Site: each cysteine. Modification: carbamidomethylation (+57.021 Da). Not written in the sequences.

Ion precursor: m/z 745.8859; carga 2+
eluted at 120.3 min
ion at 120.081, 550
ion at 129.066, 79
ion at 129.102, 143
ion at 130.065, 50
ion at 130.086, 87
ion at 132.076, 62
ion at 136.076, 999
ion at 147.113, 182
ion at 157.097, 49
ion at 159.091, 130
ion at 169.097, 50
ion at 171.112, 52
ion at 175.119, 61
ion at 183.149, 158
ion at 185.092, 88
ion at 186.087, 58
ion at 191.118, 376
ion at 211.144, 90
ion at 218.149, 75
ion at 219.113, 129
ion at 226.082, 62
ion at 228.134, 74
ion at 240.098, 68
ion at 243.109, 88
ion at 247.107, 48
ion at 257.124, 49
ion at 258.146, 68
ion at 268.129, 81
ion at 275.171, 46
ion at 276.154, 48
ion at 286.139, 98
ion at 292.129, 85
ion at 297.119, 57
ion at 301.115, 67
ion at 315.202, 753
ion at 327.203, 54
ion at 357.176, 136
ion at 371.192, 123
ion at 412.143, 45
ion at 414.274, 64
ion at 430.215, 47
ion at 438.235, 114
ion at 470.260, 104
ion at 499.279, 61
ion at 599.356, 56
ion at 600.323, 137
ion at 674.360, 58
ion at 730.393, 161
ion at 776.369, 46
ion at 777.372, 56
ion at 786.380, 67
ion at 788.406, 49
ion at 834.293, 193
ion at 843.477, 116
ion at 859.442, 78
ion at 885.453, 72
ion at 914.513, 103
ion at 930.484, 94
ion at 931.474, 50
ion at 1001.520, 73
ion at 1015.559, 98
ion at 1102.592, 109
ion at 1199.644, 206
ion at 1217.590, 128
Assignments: y1 +K = 147.113 | y2 +A = 218.149 | y3 +P = 315.202 | y4 +V = 414.274 | y6 +NA = 599.356 | y7 +M = 730.393 | y8 +I = 843.477 | y9 +A = 914.513 | y10 +T = 1015.559 | y11 +S = 1102.592 | y12 +P = 1199.644 | y12^2 = 600.323 | b2 +GA = 129.066 | b3 +Y = 292.129 | y1-H2O = 129.102 | y1-NH3 = 130.086 | y10-H2O^2 = 499.279 | int PS-CO = 157.097 | int PA = 169.097 | int AV = 171.112 | int PS = 185.092 | int NA = 186.087 | int PST-H2O = 268.129 | int PST = 286.139 | int PSTA = 357.176 | int PSTAI = 470.260 | imm(Y) = 136.076
Peptide matches:
  GAYPSTAIMNAVPAK (prob. 0.99)
Elemental formula: C66H107N17O20S; Precursor mass error: -1.8 ppm; Bonds covered: 12 of 14; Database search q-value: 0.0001; Residues whose order the peaks leave open: G1-A2, N10-A11

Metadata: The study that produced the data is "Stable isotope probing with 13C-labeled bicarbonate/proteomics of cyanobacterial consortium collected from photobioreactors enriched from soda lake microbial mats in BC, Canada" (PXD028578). Recorded for this sample: organism: cyanobacterial consortium (Candidatus Phormidium alkaliphilum with heterotrophic bacteria); material: cell pellet; treatment: 13C-bicarbonate (2% 13C); setting: stirred photobioreactor, 16:8 h light:dark. Peptides were generated by digestion with trypsin. For these measurements the instrument was Q Exactive and fragmentation was done by HCD.